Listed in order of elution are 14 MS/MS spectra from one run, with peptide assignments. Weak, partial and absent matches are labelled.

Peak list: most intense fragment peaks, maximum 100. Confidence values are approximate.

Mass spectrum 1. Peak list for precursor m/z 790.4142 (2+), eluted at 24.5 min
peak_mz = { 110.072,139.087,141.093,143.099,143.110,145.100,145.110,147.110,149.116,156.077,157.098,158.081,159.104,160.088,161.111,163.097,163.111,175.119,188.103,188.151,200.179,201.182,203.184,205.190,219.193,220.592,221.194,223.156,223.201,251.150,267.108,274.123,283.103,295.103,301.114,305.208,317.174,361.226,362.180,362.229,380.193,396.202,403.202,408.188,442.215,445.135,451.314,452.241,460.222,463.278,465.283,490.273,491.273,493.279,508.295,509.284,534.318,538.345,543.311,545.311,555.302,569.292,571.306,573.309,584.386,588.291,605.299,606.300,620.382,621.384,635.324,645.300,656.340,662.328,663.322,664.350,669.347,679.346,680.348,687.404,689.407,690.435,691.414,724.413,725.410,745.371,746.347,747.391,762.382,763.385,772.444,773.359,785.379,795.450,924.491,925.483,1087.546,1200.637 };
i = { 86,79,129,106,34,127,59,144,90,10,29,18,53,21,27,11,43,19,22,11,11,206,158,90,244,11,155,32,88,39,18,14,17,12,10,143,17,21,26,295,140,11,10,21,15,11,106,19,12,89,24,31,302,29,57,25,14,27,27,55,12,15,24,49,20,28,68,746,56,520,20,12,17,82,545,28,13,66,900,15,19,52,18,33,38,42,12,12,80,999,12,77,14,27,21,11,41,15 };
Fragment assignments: imm(H) (110.072), b3-H2O (362.180), b3 (380.193), y1 (451.314), a4 (465.283), b4 (493.279), y2 (538.345), b5 (656.340), y9++ (669.347), y4 (724.413), b6 (785.379), y5 (795.450), y6 (924.491), y7 (1087.546), y8 (1200.637)
What it could be: {"LEHLYEAGESK(itraq8)": "90%"}

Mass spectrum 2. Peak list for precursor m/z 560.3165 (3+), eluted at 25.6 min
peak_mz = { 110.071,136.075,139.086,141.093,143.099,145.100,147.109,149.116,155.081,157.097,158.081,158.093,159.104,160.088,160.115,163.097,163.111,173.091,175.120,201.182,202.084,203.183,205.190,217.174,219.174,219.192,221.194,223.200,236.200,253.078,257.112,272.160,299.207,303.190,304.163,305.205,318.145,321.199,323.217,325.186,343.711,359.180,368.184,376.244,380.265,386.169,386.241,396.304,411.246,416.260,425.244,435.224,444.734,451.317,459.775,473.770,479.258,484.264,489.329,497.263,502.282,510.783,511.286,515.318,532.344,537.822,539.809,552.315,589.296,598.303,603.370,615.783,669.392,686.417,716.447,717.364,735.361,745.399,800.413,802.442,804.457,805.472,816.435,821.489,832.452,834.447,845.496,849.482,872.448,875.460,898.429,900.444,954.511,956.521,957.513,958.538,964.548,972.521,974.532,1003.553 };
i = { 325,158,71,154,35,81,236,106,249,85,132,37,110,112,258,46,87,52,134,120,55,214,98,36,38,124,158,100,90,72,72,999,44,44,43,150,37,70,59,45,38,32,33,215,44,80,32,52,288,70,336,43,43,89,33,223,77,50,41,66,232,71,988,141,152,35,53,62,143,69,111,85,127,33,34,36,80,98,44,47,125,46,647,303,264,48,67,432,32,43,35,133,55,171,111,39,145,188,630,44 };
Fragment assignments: imm(H) (110.071), y1-NH3 (158.093), y1 (175.120), y6-H2O++ (359.180), y6++ (368.184), b1 (376.244), b2 (489.329), y4 (497.263), y5 (598.303), b3 (603.370), b4 (716.447), y6-H2O (717.364), y6 (735.361), y7-H2O (816.435), y7 (834.447), b5 (845.496)
What it could be: {"(itraq8)-ALNLEVHTHNAR": "75%", "other": "25%"}

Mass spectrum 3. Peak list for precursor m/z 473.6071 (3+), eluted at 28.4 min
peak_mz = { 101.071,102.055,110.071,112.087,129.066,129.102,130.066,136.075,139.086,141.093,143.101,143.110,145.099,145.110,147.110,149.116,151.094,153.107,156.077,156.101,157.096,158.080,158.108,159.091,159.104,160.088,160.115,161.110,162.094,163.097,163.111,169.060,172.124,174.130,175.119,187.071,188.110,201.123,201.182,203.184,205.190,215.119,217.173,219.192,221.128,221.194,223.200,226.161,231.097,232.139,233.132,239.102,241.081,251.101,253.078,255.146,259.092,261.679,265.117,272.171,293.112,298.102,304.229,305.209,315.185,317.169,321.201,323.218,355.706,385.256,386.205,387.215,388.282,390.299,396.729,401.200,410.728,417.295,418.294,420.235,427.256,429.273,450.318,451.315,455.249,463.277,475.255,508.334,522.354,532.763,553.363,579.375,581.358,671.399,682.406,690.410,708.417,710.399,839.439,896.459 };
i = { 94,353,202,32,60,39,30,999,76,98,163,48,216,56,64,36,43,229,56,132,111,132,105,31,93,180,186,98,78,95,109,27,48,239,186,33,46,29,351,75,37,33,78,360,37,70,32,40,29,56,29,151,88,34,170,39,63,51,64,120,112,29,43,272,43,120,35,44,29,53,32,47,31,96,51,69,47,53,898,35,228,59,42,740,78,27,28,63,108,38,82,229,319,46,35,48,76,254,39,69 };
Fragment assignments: imm(E) (102.055), imm(Y) (136.075), y1++ (226.161), y2++ (261.679), tag ion (305.209), a1 (390.299), b1 (418.294), y1 (451.315), y2 (522.354), a2 (553.363), y3 (579.375), b2 (581.358), a3 (682.406), y4-H2O (690.410), y4 (708.417), b3 (710.399), b4 (839.439), b5 (896.459)
What it could be: {"(itraq8)-LYEEGAK(itraq8) with an M+1 precursor": "98%"}

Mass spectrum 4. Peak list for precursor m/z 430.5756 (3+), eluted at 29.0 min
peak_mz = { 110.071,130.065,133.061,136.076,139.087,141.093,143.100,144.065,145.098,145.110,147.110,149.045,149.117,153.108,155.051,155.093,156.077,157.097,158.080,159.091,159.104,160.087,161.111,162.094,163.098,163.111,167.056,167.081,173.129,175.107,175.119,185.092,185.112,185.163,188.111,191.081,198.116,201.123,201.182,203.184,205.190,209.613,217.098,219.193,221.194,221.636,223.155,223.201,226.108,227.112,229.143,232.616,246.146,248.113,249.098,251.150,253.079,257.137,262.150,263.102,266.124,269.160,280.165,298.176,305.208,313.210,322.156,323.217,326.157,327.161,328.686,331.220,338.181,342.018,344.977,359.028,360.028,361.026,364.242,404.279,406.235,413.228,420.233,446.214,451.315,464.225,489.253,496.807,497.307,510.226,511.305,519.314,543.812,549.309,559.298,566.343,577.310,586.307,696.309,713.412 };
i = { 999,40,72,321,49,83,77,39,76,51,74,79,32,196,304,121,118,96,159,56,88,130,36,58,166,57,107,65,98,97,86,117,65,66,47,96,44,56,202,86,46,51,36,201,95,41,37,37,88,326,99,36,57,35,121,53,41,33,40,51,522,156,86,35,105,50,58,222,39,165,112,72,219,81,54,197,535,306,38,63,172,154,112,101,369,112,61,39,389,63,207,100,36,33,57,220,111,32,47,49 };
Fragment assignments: imm(H) (110.071), b4++ (232.616), b2-H2O (248.113), b2-NH3 (249.098), b2 (266.124), b4-H2O (446.214), y1 (451.315), b4 (464.225), a5 (549.309), b5-H2O (559.298), y2 (566.343), b5 (577.310), y3 (713.412)
What it could be: {"HQPTIFDK(itraq8)": "98%"}

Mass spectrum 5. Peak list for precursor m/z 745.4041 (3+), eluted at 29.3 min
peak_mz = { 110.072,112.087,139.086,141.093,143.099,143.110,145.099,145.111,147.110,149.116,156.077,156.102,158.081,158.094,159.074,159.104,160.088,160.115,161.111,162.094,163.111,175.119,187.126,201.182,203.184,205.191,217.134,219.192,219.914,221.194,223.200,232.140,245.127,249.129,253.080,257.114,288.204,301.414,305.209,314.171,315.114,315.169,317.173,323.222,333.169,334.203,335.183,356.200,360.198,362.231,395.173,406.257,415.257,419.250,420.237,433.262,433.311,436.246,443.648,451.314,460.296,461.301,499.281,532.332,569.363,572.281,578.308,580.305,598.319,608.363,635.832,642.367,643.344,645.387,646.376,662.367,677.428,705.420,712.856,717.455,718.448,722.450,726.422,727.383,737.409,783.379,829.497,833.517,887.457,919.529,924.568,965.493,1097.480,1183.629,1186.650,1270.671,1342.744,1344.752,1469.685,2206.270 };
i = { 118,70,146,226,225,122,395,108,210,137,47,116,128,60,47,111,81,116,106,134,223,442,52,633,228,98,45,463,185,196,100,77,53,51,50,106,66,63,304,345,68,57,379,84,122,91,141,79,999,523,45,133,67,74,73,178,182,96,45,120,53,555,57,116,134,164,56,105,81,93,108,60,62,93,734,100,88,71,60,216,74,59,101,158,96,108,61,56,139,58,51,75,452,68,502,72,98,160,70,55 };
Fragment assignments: imm(R-NH3) (112.087), y1-NH3 (158.094), y1 (175.119), y2 (232.140), internal PGC(cam) (315.114), y3 (360.198), b1 (362.231), a2 (433.311), b2 (461.301), b5++ (569.363), y5 (572.281), a4 (677.428), b4 (705.420), b8++ (726.422), y7 (783.379), y13++ (887.457), y10 (1097.480)
What it could be: {"(itraq8)-GVPFK(itraq8)PGC(cam)PNPN(deam)QGR": "98%"}

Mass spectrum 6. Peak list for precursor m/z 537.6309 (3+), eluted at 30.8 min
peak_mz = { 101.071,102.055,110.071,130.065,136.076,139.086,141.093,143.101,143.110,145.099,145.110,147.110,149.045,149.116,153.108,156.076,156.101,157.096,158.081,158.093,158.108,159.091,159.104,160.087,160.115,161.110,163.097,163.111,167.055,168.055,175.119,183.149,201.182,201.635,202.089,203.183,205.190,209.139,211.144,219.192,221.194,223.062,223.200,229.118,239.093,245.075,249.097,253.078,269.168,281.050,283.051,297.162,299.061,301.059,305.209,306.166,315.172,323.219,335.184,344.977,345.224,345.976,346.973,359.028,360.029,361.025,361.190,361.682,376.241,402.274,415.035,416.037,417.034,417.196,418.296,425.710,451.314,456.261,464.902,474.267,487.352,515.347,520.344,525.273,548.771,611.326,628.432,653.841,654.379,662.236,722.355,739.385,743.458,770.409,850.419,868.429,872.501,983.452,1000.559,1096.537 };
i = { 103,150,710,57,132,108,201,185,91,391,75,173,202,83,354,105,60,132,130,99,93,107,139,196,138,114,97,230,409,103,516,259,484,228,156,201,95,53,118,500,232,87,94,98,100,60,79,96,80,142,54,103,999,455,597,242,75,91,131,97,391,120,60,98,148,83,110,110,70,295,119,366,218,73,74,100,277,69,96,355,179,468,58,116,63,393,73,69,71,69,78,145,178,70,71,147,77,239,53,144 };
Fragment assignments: imm(Q) (101.071), imm(E) (102.055), imm(H) (110.071), y1-NH3 (158.093), y1 (175.119), y5-H2O++ (297.162), y5++ (306.166), y3 (345.224), y6-H2O++ (361.190), y6-NH3++ (361.682), y7-H2O++ (425.710), y4-H2O (456.261), y4 (474.267), a2 (487.352), b2 (515.347), y9++ (548.771), y5 (611.326), b3 (628.432), y6-NH3 (722.355), y6 (739.385), b4 (743.458), y7-H2O (850.419), y7 (868.429), b5 (872.501), y8 (983.452), b6 (1000.559), y9 (1096.537)
What it could be: {"(itraq8)-PILDEQHEGIR": "99%"}

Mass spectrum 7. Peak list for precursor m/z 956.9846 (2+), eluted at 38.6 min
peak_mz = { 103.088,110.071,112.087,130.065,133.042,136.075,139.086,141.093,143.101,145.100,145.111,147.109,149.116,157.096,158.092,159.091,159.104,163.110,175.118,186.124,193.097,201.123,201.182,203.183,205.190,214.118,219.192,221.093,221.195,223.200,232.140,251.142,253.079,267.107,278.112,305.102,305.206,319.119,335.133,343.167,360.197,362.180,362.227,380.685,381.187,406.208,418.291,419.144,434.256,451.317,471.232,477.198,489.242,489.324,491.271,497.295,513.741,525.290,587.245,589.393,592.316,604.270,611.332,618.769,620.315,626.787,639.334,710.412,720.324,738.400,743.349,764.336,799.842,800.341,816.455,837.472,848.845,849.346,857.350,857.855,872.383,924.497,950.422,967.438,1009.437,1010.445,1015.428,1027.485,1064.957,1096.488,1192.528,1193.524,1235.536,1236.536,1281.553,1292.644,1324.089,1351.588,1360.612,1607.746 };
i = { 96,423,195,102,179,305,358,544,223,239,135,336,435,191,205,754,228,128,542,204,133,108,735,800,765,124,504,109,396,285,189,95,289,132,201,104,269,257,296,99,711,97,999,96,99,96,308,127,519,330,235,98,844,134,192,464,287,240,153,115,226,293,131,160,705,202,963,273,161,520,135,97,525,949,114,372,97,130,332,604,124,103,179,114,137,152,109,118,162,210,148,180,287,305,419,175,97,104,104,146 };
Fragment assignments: imm(Y) (136.075), b1 (434.256), y1 (451.317), b2 (491.271), a3 (592.316), b3 (620.315), y4 (816.455), y8 (1292.644)
What it could be: {"(itraq8)-EGEPSYESFMK(itraq8) with an M+1 precursor": "45%", "other": "55%"}

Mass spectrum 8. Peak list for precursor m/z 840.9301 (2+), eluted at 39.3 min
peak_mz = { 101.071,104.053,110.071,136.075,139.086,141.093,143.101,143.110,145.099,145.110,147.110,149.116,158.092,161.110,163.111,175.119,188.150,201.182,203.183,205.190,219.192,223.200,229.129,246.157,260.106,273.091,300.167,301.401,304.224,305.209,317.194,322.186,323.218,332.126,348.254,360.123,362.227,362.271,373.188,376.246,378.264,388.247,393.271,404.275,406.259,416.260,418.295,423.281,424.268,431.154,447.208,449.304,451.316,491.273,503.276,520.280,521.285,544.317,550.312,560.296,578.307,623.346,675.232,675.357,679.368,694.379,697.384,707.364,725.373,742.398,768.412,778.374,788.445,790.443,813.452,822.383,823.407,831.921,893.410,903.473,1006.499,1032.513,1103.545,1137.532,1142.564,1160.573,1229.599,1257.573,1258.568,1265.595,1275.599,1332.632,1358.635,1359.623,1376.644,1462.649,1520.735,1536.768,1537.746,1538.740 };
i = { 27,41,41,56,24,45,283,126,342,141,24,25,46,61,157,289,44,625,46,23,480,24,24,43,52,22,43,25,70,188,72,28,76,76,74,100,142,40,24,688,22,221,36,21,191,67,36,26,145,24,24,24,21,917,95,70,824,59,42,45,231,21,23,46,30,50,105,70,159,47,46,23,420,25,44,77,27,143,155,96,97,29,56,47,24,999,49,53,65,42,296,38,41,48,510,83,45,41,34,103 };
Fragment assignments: imm(Q) (101.071), imm(M) (104.053), y1-NH3 (158.092), y1 (175.119), y2-NH3 (229.129), y2 (246.157), y3-NH3 (300.167), tag ion (305.209), y3 (317.194), internal LMQ (373.188), a1 (378.264), b1 (406.259), y4 (416.260), b2-H2O (503.276), b2 (521.285), y5 (544.317), a3 (550.312), b3-H2O (560.296), b3 (578.307), y6 (675.357), b5 (778.374), y7 (788.445), prec-H2O++ (831.921), b6 (893.410), y8 (903.473), b7 (1006.499), y9 (1032.513), y10 (1103.545), b8 (1137.532), y11-H2O (1142.564), y11 (1160.573), y12-H2O (1257.573), y12-NH3 (1258.568), b9 (1265.595), y12 (1275.599)
What it could be: {"(itraq8)-TN(deam)GAEDLMQVAAR": "99%"}

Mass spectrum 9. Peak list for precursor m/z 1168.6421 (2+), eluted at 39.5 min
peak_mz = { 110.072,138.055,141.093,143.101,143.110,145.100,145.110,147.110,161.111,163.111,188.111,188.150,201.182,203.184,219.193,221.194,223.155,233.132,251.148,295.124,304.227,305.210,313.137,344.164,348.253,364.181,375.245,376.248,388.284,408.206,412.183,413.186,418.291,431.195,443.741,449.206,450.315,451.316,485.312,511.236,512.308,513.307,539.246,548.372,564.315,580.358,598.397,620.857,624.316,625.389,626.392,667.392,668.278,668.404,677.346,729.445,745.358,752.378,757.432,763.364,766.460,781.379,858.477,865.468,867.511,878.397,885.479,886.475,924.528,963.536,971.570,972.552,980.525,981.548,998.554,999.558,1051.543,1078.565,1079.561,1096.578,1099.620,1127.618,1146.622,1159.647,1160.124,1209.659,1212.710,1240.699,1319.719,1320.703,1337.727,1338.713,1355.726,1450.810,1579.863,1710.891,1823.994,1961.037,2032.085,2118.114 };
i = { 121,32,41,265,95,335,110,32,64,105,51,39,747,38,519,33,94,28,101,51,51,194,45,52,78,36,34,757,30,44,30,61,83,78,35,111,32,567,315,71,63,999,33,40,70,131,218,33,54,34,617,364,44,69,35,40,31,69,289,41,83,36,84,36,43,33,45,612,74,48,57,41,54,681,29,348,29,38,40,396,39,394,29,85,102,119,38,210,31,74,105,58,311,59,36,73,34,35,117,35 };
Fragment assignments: imm(H) (110.072), internal HI-CO (223.155), internal HI (251.148), tag ion (305.210), a1 (348.253), b1 (376.248), y1 (451.316), a2 (485.312), internal HIME (511.236), b2 (513.307), y2 (580.358), a3 (598.397), b8++ (620.857), b3 (626.392), y3 (667.392), b4 (757.432), y4 (766.460), a5 (858.477), y5 (867.511), b5 (886.475), y6 (924.528), y7-H2O (963.536), a6 (971.570), y7 (981.548), b6 (999.558), y8-H2O (1078.565), y8-NH3 (1079.561), y8 (1096.578), a7 (1099.620), b7 (1127.618), prec-NH3++ (1160.124), y9 (1209.659), a8 (1212.710), b8 (1240.699), y10-H2O (1319.719), y10-NH3 (1320.703), y10 (1337.727), b9-NH3 (1338.713), b9 (1355.726), y11 (1450.810), y13 (1710.891), y15 (1961.037)
What it could be: {"(itraq8)-AHIMEIQLN(deam)GGTVSEK(itraq8)": "99%"}

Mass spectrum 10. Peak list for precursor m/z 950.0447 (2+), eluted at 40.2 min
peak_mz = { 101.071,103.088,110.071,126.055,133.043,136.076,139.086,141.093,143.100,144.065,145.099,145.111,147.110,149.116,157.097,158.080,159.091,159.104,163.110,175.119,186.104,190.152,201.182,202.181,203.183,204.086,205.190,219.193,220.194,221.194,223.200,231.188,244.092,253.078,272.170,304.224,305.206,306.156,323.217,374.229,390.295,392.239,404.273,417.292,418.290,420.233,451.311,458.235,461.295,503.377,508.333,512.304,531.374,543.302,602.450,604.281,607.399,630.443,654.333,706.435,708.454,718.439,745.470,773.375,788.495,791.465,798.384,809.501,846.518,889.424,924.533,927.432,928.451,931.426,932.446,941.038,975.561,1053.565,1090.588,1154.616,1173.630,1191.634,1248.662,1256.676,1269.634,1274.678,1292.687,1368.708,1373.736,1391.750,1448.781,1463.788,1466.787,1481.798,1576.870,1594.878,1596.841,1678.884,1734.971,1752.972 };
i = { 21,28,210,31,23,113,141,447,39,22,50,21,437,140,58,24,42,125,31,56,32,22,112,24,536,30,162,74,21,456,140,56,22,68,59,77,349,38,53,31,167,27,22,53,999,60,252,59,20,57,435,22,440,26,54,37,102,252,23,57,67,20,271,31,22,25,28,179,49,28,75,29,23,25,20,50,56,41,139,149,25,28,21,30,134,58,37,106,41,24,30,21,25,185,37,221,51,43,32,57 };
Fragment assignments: internal VG (157.097), a1 (390.295), b1 (418.290), y1 (451.311), a2 (503.377), y2 (508.333), b2 (531.374), a3 (602.450), y3 (607.399), b3 (630.443), y4 (708.454), b4 (745.470), y5 (809.501), b5 (846.518), y6 (924.533), prec-H2O++ (941.038), b6 (975.561), y7 (1053.565), b7 (1090.588), y8 (1154.616), b8-H2O (1173.630), b8 (1191.634), y9 (1269.634), b9-H2O (1274.678), b9 (1292.687), y10 (1368.708), b10-H2O (1373.736), b10 (1391.750), b11 (1448.781), y11-H2O (1463.788), y11 (1481.798)
What it could be: {"(itraq8)-ILVDTEDTTVGK(itraq8)": "99%"}

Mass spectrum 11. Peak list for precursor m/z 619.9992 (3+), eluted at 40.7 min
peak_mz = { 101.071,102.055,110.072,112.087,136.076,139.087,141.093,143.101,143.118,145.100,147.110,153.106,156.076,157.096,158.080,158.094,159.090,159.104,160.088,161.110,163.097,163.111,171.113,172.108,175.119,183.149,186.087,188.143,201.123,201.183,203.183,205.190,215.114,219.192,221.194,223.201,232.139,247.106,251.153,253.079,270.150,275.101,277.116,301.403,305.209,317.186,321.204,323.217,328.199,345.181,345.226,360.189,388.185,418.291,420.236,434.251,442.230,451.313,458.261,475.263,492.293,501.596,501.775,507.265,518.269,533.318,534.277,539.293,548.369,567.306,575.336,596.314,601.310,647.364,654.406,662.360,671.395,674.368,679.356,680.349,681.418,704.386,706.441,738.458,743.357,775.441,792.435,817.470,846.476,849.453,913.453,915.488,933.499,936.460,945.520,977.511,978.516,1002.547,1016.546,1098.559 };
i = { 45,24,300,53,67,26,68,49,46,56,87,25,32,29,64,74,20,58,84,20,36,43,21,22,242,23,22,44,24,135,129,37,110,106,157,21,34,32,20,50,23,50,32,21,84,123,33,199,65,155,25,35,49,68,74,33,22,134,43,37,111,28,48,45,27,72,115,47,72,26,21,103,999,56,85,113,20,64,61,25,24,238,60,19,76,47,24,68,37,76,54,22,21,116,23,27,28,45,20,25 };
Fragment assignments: imm(Q) (101.071), imm(R-NH3) (112.087), y1-NH3 (158.094), y1 (175.119), y5++ (270.150), b1 (420.236), b3 (534.277), y5 (539.293), y6 (596.314), b4 (647.364), b5 (704.386), y7 (743.357), y8-CH4SO (792.435), b6 (817.470), y9-CH4SO (849.453), y9 (913.453), b7 (945.520), y10-CH4SO (977.511), y10-CH4SO M+1 (978.516), b8 (1002.547)
What it could be: {"(itraq8)-DGGIGIQGIM(ox)GPP(ox)GPR": "60%", "(itraq8)-DGGIGIQGIM(ox)GPPGP(ox)R": "10%", "other": "30%"}
These differ only in where the modification sits.

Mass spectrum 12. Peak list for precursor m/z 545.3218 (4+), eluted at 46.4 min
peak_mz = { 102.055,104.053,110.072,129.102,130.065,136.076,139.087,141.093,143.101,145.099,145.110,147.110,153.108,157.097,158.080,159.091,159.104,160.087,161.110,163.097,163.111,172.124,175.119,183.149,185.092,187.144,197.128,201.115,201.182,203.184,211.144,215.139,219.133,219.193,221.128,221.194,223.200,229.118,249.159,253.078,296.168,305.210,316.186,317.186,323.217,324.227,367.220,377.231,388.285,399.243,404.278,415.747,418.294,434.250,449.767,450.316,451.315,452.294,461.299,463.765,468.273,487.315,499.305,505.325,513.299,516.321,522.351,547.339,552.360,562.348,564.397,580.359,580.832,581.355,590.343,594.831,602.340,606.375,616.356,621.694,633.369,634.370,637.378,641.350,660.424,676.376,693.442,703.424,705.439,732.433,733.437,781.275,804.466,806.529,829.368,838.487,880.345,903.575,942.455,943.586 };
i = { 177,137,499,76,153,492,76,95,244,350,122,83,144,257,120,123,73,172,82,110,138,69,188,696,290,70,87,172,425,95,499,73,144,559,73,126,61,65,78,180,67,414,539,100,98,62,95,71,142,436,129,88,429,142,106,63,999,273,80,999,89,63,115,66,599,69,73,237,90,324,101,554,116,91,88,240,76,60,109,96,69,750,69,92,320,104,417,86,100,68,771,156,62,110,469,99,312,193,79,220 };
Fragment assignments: imm(E) (102.055), imm(H) (110.072), imm(Y) (136.076), y2 (219.133), tag ion (305.210), y3 (316.186), b4++ (399.243), b1 (434.250), b5++ (463.765), b6++ (513.299), b2 (547.339), b7++ (594.831), b10+++ (621.694), b3 (660.424)
What it could be: {"(itraq8)-EIIHEVYIEK(itraq8)PSL": "99%"}

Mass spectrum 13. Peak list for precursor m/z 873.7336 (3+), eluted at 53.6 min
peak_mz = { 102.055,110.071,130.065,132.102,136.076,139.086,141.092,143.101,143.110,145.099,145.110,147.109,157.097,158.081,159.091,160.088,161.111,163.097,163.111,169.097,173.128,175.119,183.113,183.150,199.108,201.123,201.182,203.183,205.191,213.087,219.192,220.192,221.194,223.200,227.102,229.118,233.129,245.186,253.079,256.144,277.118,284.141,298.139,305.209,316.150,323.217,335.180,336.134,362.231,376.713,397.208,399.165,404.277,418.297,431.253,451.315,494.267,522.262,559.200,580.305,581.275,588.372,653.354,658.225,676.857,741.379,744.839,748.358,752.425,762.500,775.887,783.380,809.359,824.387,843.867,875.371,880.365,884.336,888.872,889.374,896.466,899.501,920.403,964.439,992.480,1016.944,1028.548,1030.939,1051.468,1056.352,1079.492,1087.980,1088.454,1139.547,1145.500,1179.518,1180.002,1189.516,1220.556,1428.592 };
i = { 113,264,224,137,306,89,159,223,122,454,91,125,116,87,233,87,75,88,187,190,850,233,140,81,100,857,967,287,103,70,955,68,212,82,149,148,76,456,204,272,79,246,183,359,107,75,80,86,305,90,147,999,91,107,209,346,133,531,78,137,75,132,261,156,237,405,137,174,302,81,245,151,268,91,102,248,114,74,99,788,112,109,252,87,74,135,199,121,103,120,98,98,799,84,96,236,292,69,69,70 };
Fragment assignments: imm(E) (102.055), imm(Y) (136.076), y1 (175.119), y4 (580.305), b3 (653.354), b4 (752.425), y6 (824.387), b5 (899.501), y8-CH4SO (964.439), b6 (1028.548), y9-CH4SO (1051.468)
What it could be: {"(itraq8)-SFNVFEVGGDFSGM(ox)EDYIER with an M+1 precursor": "40%", "other": "60%"}

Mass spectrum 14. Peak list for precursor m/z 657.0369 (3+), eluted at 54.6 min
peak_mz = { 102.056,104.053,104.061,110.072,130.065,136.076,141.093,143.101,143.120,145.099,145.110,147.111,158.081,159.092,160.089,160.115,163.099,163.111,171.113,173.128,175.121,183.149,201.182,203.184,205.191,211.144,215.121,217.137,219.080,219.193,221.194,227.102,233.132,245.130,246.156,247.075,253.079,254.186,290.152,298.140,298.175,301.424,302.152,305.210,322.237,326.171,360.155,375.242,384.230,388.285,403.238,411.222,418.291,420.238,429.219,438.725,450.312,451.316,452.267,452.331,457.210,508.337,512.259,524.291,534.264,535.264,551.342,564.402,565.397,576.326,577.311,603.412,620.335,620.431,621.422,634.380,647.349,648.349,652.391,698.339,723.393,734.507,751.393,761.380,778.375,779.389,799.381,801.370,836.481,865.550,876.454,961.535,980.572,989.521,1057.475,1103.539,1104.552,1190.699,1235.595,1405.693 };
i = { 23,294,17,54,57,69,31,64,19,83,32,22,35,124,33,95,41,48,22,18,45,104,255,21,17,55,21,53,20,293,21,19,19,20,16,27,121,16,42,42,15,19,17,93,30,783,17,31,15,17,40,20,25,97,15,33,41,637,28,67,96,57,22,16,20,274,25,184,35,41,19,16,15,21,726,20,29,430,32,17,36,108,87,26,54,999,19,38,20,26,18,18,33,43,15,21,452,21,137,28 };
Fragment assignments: imm(M) (104.053), internal IG (171.113), internal PL-CO (183.149), internal PL (211.144), internal LM-CO (217.137), internal DM-CO (219.080), internal LM (245.130), internal DM (247.075), internal MIG (302.152), tag ion (305.210), internal PLD (326.171), internal DLM (360.155), b1 (420.238), y1 (451.316), internal DLMP (457.210), b2 (535.264), y2 (564.402), y3-H2O (603.412), y3 (621.422), b3 (648.349), y4 (734.507), a4 (751.393), b4-H2O (761.380), b4 (779.389), y5 (865.550), a6 (961.535), y6 (980.572), b6 (989.521), b7 (1104.552), y8 (1190.699), b8 (1235.595), b10 (1405.693)
What it could be: {"(itraq8)-DDLMPLDMIGIK(itraq8)": "99%"}

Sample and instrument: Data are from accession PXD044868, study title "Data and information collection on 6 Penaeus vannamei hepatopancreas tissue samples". The biological material was derived from Penaeus vannamei. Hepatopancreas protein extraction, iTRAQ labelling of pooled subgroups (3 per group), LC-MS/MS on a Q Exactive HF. Sample conditions: material: hepatopancreas; treatment: white spot syndrome virus infection; time: 12 h post infection. Digestion protease: trypsin. Instrument | Q Exactive HF.